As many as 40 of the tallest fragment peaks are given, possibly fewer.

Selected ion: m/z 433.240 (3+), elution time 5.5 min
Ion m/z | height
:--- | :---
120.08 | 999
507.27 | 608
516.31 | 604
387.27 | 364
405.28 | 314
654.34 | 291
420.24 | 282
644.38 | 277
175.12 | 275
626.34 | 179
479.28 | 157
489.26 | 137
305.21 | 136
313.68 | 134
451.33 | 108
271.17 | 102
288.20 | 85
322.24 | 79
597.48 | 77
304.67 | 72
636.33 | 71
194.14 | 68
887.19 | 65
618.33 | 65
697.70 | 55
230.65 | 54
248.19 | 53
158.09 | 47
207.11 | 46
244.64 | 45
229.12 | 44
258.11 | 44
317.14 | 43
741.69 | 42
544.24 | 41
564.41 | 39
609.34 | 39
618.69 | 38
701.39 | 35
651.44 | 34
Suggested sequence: (tmtpro)-DSFQEVLR (0.99)
Mods: a TMTpro tag on the N-terminus
Chemical formula: C51[13C]7H93N13[15N]2O18
Theoretical neutral mass: 1296.6999 Da
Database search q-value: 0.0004
Protein: Collagen alpha-3(VI) chain (COL6A3, P12111)
Species: Homo sapiens
Neutral mass: 1296.698 Da
Order not fixed by the main ion series: none
Assignments: F immonium 120.08, y1-NH3 158.09, y1 175.12, y3 2+ 194.14, internal EV 229.12, internal QE 258.11, y2-NH3 271.17, y2 288.20, tag ion 305.21, y5-H2O 2+ 313.68, y3 387.27, b1 420.24, a2 479.28, b2-H2O 489.26, b2 507.27, y4 516.31, a3 626.34, b3-H2O 636.33, y5 644.38, b3 654.34

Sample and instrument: Source organism: Homo sapiens. The digestion used trypsin. Data were collected with HCD fragmentation on Orbitrap Astral.